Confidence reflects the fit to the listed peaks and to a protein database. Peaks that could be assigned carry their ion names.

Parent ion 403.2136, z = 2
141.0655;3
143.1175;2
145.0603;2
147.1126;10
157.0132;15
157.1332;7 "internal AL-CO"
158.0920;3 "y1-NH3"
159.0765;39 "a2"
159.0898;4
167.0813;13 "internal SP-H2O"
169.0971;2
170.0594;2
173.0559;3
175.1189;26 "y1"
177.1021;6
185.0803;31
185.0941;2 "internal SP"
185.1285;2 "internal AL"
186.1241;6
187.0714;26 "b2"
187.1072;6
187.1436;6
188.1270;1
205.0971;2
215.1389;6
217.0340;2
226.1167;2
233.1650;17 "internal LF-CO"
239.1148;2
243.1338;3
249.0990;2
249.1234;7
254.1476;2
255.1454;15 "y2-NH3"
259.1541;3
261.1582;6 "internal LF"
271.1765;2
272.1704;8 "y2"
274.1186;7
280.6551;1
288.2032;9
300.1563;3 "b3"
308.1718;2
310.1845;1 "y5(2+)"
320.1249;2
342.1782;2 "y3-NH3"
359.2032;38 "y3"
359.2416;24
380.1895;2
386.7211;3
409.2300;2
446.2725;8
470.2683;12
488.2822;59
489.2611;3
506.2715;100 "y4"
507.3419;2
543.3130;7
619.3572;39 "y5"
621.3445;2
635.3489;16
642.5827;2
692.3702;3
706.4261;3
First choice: DALFSPR - near certain
Mass error: -0.4 ppm
Explained intensity: 54%
Taxon: Bdellovibrio bacteriovorus
Order taken from the database: D1-A2

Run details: Protein digestion was performed with trypsin. Peptide fragmentation: HCD.